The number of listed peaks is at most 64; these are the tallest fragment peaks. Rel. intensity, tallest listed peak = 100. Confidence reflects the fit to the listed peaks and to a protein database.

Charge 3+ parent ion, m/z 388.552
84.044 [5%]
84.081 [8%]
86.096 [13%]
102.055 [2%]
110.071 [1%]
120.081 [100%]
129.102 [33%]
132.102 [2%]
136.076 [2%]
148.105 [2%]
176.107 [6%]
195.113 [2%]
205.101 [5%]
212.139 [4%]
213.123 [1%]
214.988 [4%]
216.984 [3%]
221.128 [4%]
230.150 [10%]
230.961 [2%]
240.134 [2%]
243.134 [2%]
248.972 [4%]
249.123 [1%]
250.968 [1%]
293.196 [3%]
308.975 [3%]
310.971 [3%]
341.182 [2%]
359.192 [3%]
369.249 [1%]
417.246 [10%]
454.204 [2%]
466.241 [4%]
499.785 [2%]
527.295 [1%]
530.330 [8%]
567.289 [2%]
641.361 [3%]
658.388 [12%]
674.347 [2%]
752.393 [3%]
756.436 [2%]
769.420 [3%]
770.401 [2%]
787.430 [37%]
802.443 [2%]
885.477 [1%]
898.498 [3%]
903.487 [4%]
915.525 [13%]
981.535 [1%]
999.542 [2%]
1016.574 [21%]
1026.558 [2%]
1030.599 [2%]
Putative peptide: FTKEQIREL
Estimated probability: 90%
Alternatives: FTKEQLREL - 5%
Leucine and isoleucine cannot be told apart here.
Modified residues: none; Chemical formula: C52H86N14O16; Matched intensity: 72%; Neutral mass: 1162.634 Da; Stretches of unproven order: R7-E8
Fragment assignments for the leading candidate:
m/z 120.08: Imm-F
m/z 787.43: y_6
m/z 1016.57: y_8
m/z 86.10: Imm-L/I
m/z 915.53: y_7
m/z 658.39: y_5
m/z 417.25: y_3
m/z 230.15: TK internal
m/z 530.33: y_4
m/z 84.08: Imm-K-NH3
m/z 84.04: Imm-E-H2O
m/z 221.13: a_2
m/z 212.14: TK-H2O internal
m/z 359.19: TKE internal
m/z 769.42: y_6-H2O
m/z 898.50: y_7-NH3
m/z 641.36: y_5-NH3
m/z 999.54: y_8-NH3
m/z 770.40: y_6-NH3
m/z 341.18: TKE-H2O internal
m/z 243.13: y_2-H2O
m/z 499.79: y_8-H2O++
m/z 102.06: Imm-E
m/z 132.10: y_1
m/z 249.12: b_2
m/z 527.30: EQIR internal

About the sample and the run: Species listed for the study: Homo sapiens and Human immunodeficiency virus 1. Enzyme field: none; sample not digested. The mass spectrometer used for acquisition was Q Exactive HF.